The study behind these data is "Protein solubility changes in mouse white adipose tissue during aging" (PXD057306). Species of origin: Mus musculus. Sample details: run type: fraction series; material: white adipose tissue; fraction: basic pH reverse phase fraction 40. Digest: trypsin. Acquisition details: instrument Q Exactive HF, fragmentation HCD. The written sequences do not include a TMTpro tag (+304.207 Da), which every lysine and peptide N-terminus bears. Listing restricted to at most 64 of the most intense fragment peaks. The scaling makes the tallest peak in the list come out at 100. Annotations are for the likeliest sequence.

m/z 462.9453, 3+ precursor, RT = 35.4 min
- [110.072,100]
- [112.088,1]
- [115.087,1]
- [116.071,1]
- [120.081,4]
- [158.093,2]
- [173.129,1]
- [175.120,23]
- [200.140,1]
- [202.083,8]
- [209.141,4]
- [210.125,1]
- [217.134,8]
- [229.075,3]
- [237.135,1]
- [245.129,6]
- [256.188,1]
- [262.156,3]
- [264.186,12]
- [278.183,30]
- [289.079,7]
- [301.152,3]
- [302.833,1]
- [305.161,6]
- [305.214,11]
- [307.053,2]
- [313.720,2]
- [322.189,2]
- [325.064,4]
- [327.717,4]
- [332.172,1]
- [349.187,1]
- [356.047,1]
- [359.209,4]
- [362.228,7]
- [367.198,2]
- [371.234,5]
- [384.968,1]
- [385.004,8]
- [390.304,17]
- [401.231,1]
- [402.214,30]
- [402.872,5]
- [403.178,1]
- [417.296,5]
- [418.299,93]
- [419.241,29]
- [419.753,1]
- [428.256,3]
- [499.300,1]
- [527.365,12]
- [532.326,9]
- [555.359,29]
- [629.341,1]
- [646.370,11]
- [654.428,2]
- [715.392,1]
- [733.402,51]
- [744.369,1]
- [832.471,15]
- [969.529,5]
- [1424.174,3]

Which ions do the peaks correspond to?
110.07 -> Imm-H, 112.09 -> Imm-R-17, 120.08 -> Imm-F, 158.09 -> y_1-17, 175.12 -> y_1, 202.08 -> int. SN, 209.14 -> int. HV-28, 210.13 -> y_3^2+, 217.13 -> int. PF-28, 237.14 -> int. HV, 245.13 -> int. PF, 278.18 -> b_2^2+, 301.15 -> int. VSN, 305.16 -> y_2-17, 305.21 -> intact tag, 322.19 -> y_2, 327.72 -> b_3^2+, 362.23 -> b_4-18^2+, 371.23 -> b_4^2+, 390.30 -> a_1, 401.23 -> y_3-18, 402.21 -> y_3-17, 418.30 -> b_1, 419.24 -> y_3, 428.26 -> b_5^2+, 527.37 -> a_2, 532.33 -> y_4, 555.36 -> b_2, 629.34 -> y_5-17, 646.37 -> y_5, 654.43 -> b_3, 715.39 -> y_6-18, 733.40 -> y_6, 832.47 -> y_7, 969.53 -> y_8

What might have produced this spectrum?
LHVSNIPFR
ID confidence: 99%